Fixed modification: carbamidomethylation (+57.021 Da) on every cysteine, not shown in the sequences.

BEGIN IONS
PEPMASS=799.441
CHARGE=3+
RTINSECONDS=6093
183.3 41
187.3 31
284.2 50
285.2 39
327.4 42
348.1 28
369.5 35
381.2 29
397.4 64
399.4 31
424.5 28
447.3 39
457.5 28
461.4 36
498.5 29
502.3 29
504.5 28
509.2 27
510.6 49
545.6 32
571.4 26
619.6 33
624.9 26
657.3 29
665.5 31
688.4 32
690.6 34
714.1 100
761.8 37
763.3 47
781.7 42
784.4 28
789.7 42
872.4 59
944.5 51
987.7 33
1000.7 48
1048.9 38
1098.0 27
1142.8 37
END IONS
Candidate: LPDAIFVVDPTKEVIAVQEANK
Posterior probability: 0.90
Close rivals: none
PTMs: none
Formula: C109H178N26O34
Theoretical neutral mass: 2395.2999 Da
Intensity explained: 37%
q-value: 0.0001
Organism: Deinococcus radiodurans
Order not shown by the fragments: L1-A4, F6-D9, T11-V14, I15-A16, V17-Q18, E19-K22
Labelled peaks:
a2+	183.3
b4+	397.4
y4+	461.4
b5+	510.6
y5-H2O+	571.4
b6+ or y12-NH3++	657.3
y12++	665.5
y6+	688.4
y13++	714.1
b14++	763.3
y8+	872.4
y18++	1000.7

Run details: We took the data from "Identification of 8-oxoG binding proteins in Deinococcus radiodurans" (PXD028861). organism=Deinococcus radiodurans R1 = ATCC 13939 = DSM 20539. Experimental condition: strain: R1 (ATCC 13939); material: whole-cell lysate; genotype: wild type; treatment: 8-oxoG-modified RNA bait; medium: TGY; time: harvested at OD600 0.8; extract: RNA affinity pull-down eluate. Protease for the digest: trypsin. The technique used to fragment the peptides was HCD. Fragment masses are of low resolution, good to about 0.5 m/z.